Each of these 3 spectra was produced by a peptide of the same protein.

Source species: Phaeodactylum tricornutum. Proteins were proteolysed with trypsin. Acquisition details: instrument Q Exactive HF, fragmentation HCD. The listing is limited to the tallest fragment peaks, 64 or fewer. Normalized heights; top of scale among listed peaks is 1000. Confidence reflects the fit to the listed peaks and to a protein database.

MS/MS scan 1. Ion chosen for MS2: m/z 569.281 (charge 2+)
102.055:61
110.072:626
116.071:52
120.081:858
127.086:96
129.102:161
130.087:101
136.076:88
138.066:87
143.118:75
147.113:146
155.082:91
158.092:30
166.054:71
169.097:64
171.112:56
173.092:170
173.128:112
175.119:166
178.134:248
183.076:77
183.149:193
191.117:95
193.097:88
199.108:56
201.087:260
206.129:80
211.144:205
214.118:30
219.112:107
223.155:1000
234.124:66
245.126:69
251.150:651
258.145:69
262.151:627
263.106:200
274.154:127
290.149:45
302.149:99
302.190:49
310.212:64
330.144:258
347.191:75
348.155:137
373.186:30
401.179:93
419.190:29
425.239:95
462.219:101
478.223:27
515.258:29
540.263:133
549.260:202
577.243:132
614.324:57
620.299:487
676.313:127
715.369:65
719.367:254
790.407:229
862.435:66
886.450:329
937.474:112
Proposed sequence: EAFAVAATDSR (99%)
Annotation: 102.055 [a1], 120.081 [imm(F)], 158.092 [y1-NH3], 173.092 [a2], 175.119 [y1], 183.076 [b2-H2O], 201.087 [b2], 245.126 [y2-NH3], 262.151 [y2], 290.149 [AFA internal], 330.144 [b3-H2O], 348.155 [b3], 401.179 [b4-H2O], 419.190 [b4], 478.223 [y4], 549.260 [y5], 620.299 [y6], 719.367 [y7], 790.407 [y8], 937.474 [y9]
Probably mixed in: HLPIVDDAEK (2+), giving 147.113 [y1], 251.150 [b2], 347.191 [y3], 462.219 [y4], 577.243 [y5], 676.313 [y6], 886.450 [y8]

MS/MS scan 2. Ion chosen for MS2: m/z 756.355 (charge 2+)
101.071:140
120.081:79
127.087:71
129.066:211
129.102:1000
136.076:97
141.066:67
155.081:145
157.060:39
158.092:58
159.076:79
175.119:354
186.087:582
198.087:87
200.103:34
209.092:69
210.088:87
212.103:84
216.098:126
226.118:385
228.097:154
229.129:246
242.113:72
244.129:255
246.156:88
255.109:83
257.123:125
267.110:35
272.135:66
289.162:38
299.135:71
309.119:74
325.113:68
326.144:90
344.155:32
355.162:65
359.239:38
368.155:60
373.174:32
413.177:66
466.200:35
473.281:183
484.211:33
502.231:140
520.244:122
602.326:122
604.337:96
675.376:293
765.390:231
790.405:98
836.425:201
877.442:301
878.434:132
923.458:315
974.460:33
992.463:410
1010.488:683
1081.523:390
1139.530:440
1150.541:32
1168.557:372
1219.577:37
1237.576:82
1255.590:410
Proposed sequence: GAGASSASSAYENLAR (99%)
Annotation: 101.071 [a2], 129.066 [b2], 136.076 [imm(Y)], 141.066 [AS-H2O internal], 158.092 [a3], 159.076 [AS internal], 175.119 [y1], 186.087 [b3], 198.087 [GAS-H2O internal], 200.103 [AGA internal], 216.098 [GAS internal], 229.129 [y2-NH3], 246.156 [y2], 257.123 [b4], 326.144 [b5-H2O], 344.155 [b5], 359.239 [y3], 413.177 [b6-H2O], 473.281 [y4], 484.211 [b7-H2O], 502.231 [b7], 602.326 [y5], 765.390 [y6], 836.425 [y7], 923.458 [y8], 1010.488 [y9], 1081.523 [y10], 1150.541 [y11-H2O], 1168.557 [y11], 1237.576 [y12-H2O], 1255.590 [y12]

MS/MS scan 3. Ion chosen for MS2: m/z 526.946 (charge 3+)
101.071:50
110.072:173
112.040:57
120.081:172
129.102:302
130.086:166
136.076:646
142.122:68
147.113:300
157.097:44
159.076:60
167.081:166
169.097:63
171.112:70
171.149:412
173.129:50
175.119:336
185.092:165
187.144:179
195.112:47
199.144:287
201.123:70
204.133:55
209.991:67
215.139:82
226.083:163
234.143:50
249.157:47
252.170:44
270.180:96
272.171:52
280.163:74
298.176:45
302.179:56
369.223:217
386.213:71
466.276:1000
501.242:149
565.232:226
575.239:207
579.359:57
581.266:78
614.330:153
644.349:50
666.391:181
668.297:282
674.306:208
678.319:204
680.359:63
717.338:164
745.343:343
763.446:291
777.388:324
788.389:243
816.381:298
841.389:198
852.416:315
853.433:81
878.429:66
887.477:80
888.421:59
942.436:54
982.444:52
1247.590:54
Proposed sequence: SRDSEVAAPSLPPPR (99%)
Annotation: 175.119 [y1], 272.171 [y2], 280.163 [PSL-H2O internal], 298.176 [PSL internal], 369.223 [y3], 466.276 [y4], 575.239 [b5], 579.359 [y5], 666.391 [y6], 674.306 [b6], 745.343 [b7], 763.446 [y7], 788.389 [a8], 816.381 [b8]

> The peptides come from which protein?
Secreted protein (PHATR_46711, B5Y3J5).

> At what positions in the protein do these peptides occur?
EAFAVAATDSR (94-104), GAGASSASSAYENLAR (197-212), SRDSEVAAPSLPPPR (476-490).

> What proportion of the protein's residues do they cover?
Coverage by residue: 42 of 640 (7%).